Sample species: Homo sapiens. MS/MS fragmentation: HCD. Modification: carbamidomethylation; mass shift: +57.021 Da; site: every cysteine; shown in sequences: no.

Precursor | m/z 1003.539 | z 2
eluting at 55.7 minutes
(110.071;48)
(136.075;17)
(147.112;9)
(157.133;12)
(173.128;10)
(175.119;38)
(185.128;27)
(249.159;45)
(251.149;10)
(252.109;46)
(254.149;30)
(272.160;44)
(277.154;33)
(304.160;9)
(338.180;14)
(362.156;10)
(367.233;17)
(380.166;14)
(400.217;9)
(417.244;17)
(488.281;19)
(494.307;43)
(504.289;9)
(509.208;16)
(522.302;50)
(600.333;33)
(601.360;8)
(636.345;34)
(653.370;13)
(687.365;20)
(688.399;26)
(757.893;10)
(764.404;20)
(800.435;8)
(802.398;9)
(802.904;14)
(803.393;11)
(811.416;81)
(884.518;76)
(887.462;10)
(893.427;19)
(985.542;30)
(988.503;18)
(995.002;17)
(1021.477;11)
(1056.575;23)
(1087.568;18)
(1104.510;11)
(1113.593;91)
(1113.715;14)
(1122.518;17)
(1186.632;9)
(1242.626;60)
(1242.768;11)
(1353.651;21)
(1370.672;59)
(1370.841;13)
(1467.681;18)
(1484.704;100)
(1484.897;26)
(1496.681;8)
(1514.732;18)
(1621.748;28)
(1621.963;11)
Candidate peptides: {"ALSIHNQEGATPVSLALER": "99%"}
PTMs: none | Elemental formula: C86H144N26O29 | Monoisotopic mass: 2005.0593 Da | Bond coverage: 13 of 18 | From protein: A-kinase anchor protein 13 (AKAP13, Q12802) | Position in protein: 192-210 | Measured neutral mass: 2005.063 Da | Order not fixed by the main ion series: A1-L2, E8-T11, P12-V13
Explained peaks:
811.42	y15(2+)
884.52	y8
522.30	b5
110.07	imm(H)
272.16	b3
494.31	a5
175.12	y1
636.35	b6
254.15	b3-H2O
185.13	b2
688.40	y6
764.40	b7
488.28	y4
367.23	b4-H2O
417.24	y3
509.21	int. HNQE
338.18	int. SIH
380.17	int. HNQ
802.90	y15-NH3(2+)
157.13	a2
504.29	b5-H2O
400.22	y3-NH3
304.16	y2
601.36	y5